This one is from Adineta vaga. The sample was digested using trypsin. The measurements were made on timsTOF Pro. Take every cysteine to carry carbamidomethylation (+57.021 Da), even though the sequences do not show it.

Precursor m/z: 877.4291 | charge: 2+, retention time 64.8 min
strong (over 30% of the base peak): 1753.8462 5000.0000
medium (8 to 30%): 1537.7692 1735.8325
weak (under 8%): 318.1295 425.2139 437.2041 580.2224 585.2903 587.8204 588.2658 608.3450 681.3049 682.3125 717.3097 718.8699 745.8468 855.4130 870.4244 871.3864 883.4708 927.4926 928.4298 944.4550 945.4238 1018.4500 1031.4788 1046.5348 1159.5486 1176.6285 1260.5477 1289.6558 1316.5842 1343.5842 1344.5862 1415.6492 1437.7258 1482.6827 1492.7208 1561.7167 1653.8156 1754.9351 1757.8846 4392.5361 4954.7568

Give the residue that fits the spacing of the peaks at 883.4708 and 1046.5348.
The difference is 163.0640, which corresponds to tyrosine (Y), residue mass 163.0633.

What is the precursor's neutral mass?
By the relation M = (m/z − 1.00728) × 2, M is 1752.844 Da.

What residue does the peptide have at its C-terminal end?
Residue: lysine (K).

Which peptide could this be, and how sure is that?
TDTFDKYFQNTFVK, probability 0.99

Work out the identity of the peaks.
b3 318.13, b5 580.22, y9^2 587.82, y5 608.35, b11^2 681.30, y11^2 718.87, b12-18^2 745.85, b7 871.39, y7 883.47, b8 1018.45, y8 1046.53, b10 1260.55, y10 1289.66, b11-18 1343.58, b11-17 1344.59, y12 1537.77, parent 1753.85